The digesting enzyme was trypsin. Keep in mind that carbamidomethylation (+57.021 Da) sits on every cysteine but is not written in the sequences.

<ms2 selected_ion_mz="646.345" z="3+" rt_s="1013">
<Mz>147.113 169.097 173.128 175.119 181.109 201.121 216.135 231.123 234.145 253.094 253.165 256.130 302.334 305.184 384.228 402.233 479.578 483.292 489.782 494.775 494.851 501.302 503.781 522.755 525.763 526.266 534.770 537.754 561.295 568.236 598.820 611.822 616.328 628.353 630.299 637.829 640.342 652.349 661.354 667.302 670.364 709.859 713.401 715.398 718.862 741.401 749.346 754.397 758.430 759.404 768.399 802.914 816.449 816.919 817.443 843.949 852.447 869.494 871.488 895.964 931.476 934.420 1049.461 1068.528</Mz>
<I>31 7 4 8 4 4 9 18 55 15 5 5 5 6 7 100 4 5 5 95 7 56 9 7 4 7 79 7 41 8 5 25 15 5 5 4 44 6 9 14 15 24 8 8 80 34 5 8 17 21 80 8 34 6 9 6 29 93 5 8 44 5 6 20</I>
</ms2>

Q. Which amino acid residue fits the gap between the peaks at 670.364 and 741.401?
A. The spacing of 71.037 matches alanine (A), whose residue mass is 71.037.

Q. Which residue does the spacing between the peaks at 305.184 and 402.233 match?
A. The residue matching the gap of 97.049 is proline (P), residue mass 97.053.

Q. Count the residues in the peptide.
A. 18 residues in total.

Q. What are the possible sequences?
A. IRNANTAKHDTVDVPASK, firm

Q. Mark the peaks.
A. y4 = 402.233; b9-H2O++ = 494.775; b8 = 869.494; b13++ = 718.862; b14++ = 768.399; y10++ = 534.770; y5 = 501.302; y2 = 234.145; p-H2O+++ = 640.342; y9 = 931.476; b10++ = 561.295; b7 = 741.401; y8 = 816.449; y1 = 147.113; b16++ = 852.447; b11++ = 611.822; b13-H2O++ = 709.859; b14-H2O++ = 759.404; y10 = 1068.528; b6 = 670.364; y6 = 616.328; internal HD = 253.094; b9++ = 503.781; b12++ = 661.354; y2-H2O = 216.135; y7 = 715.398; b17++ = 895.964; y10-NH3++ = 526.266; internal PA = 169.097; b6-H2O = 652.349; b15++ = 816.919; y3 = 305.184; b2-NH3 = 253.165; internal PAS = 256.130; y11++ = 598.820; y5-H2O = 483.292; y10-H2O++ = 525.763

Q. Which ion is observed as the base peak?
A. m/z 402.233 is identified as y4, representing the last 4 residues (PASK), charge 1+.